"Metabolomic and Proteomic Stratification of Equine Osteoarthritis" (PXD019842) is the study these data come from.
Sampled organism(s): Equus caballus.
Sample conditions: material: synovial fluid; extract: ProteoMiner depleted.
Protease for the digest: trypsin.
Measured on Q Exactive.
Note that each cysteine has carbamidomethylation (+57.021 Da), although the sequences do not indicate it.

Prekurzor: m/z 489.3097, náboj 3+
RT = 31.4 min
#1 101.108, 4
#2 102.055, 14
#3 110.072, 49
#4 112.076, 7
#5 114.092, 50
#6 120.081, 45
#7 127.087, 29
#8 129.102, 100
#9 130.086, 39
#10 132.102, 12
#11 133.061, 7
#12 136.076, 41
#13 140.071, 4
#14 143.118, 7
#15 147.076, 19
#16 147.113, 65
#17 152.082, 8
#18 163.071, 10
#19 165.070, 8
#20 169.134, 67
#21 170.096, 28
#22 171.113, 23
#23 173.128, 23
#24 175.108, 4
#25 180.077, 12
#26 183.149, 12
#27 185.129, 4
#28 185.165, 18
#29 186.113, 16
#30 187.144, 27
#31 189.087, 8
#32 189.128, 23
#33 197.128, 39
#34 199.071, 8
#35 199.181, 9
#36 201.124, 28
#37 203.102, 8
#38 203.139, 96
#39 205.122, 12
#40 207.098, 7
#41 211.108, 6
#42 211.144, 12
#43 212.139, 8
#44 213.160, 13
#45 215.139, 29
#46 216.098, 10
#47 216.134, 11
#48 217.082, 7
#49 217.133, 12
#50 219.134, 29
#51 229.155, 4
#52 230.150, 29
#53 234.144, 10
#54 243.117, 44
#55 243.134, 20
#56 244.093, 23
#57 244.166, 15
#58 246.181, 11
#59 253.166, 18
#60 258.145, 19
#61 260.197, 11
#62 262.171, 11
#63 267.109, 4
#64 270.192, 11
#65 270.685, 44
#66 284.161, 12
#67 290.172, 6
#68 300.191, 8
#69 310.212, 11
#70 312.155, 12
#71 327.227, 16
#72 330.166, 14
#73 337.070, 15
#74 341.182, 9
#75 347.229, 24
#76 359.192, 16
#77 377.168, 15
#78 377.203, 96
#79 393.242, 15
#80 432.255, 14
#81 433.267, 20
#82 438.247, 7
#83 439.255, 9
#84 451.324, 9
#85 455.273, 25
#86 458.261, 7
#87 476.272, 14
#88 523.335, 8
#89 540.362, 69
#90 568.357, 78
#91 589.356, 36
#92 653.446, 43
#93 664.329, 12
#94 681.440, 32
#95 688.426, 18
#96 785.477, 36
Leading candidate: LRQGLLPVLESLK (0.99)
Calculated mass: 1464.9028 Da
Error: +3.0 ppm
Bonds covered: 10 of 12
Measured neutral mass: 1464.907 Da
Termini: one end was not made by the enzyme
Residues whose order the peaks leave open: L1-R2, Q3-G4
Fragment matches:
  101.108 imm(K)
  102.055 imm(E)
  127.087 b2-NH3++
  129.102 y1-H2O
  130.086 y1-NH3
  147.113 y1
  219.134 b4-H2O++
  253.166 b2-NH3
  260.197 y2
  270.192 b2
  310.212 internal LPV
  312.155 internal LES-H2O
  330.166 internal LES
  347.229 y3
  393.242 y7++
  438.247 b4-NH3
  439.255 internal PVLE
  455.273 b4
  458.261 y4-H2O
  476.272 y4
  540.362 a5
  568.357 b5
  589.356 y5
  653.446 a6
  681.440 b6
  688.426 y6
  785.477 y7